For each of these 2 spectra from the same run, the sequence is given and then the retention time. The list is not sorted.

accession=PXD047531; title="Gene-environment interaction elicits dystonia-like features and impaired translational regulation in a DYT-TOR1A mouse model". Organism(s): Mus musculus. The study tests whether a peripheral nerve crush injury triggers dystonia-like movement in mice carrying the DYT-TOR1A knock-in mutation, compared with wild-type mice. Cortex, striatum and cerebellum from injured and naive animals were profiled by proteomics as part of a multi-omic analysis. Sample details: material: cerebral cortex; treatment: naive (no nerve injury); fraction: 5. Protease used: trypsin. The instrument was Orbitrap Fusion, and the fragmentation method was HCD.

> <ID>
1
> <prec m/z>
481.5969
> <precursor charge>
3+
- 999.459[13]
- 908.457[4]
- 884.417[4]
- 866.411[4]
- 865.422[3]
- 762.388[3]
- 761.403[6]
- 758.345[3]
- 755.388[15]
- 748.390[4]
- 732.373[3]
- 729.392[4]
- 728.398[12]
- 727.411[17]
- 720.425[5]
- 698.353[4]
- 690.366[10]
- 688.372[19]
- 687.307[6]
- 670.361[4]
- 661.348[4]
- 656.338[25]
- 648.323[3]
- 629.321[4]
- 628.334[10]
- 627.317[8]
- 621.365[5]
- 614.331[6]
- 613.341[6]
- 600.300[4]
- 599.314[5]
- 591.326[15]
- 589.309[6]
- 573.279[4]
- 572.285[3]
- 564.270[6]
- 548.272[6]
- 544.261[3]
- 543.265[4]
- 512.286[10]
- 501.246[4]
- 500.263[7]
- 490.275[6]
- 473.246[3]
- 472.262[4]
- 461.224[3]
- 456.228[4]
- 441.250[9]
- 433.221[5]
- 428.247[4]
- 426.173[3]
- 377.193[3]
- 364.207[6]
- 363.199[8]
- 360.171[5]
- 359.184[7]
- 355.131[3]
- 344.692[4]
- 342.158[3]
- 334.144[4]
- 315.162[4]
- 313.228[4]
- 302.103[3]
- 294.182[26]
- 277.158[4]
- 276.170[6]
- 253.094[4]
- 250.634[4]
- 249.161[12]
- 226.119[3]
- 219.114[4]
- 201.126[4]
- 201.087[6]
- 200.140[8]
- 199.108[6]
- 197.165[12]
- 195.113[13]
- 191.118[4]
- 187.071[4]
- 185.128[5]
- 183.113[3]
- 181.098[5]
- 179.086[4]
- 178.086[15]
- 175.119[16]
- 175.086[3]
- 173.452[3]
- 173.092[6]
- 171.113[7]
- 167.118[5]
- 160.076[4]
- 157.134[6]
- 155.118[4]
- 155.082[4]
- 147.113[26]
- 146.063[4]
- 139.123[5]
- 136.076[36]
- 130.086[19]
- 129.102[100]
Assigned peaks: a(2) = 157.134, b(2)-H2O = 167.118, y(1) = 175.119, b(2) = 185.128, y(5)²⁺ = 344.692, y(2)-H2O = 359.184, y(2) = 377.193, y(3)-NH3 = 473.246, y(3) = 490.275, y(9)-NH3²⁺ = 543.265, y(4) = 591.326, b(5) = 599.314, b(6) = 656.338, y(5)-H2O = 670.361, y(5) = 688.372
Putative peptide: IAREEGVPTLW[Oxidation]R, highly likely, 90%
RT: 25.3 min

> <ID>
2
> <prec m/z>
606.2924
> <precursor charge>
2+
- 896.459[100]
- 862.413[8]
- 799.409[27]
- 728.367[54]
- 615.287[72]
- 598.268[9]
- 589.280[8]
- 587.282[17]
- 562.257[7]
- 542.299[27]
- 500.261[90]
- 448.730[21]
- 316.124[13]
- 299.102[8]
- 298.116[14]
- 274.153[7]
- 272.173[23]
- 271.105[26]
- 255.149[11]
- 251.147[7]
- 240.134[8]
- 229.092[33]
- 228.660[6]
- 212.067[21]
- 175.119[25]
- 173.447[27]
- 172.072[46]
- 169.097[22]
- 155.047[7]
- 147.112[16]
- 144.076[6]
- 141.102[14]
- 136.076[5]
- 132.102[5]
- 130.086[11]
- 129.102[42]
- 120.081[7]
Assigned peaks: PA-CO internal = 141.102, a(2) = 144.076, b(2)-NH3 = 155.047, PA internal = 169.097, b(2) = 172.072, y(1) = 175.119, b(3)-NH3 = 212.067, b(3) = 229.092, y(2)-NH3 = 255.149, y(2) = 272.173, b(4)-H2O = 298.116, b(4)-NH3 = 299.102, b(4) = 316.124, y(8)²⁺ = 448.730, y(4) = 500.261, y(5)-NH3 = 598.268, y(5) = 615.287, y(6) = 728.367, y(7) = 799.409, y(8) = 896.459
Putative peptide: NGGSPALN[Deamidated]NNPR, highly likely, 85% or NGGSPALNNN[Deamidated]PR, less likely, 10%
RT: 20.4 min